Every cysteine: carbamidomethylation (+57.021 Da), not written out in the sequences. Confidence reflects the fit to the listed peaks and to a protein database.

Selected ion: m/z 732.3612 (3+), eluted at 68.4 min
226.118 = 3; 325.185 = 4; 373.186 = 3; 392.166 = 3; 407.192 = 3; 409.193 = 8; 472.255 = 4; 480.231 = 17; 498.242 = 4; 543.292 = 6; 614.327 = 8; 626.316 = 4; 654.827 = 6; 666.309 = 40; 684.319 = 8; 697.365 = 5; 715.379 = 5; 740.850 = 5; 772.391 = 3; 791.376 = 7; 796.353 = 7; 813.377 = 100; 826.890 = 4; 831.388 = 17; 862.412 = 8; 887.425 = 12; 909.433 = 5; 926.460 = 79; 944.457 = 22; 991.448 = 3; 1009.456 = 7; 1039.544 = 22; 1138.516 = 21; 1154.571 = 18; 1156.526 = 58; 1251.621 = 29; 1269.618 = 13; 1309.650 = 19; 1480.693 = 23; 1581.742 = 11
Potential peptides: unknown
Neutral mass: 2194.062 Da

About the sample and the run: Sample source (organism): Solanum tuberosum. The peptides result from digestion with trypsin. The mass spectrometer used for acquisition was Q Exactive.